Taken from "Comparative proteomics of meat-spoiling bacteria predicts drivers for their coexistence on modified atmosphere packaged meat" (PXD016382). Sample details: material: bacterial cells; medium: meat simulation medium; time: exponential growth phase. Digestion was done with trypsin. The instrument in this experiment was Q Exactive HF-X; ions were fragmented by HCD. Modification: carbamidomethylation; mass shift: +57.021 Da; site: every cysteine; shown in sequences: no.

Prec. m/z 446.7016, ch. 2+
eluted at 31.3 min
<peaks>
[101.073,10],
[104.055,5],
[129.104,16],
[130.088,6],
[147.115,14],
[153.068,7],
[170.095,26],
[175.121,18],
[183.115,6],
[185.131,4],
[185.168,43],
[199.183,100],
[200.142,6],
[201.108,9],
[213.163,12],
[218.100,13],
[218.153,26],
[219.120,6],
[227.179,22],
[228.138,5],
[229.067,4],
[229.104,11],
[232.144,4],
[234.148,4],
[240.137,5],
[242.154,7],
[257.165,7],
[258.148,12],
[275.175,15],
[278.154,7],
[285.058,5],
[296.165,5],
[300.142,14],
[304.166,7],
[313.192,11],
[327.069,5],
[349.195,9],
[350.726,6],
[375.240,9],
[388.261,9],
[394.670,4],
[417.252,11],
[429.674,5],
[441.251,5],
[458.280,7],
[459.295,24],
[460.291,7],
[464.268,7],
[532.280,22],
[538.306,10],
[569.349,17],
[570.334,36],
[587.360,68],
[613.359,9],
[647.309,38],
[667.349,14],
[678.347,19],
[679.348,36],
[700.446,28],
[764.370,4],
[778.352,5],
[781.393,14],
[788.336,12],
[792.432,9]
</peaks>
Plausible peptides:
  NMDDLER (prob. 0.90)
Elemental formula: C34H57N11O15S
Calculated monoisotopic mass: 891.3756 Da
Mass error: +14.6 ppm
Explained intensity: 14%
Backbone bonds with an ion: 6 of 6
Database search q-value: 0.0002
Order not shown by the fragments: none
Fragment ions:
175.121  y1
304.166  y2
417.252  y3
532.280  y4
647.309  y5
778.352  y6
229.067  b2-17
218.100  a2
104.055  Imm-M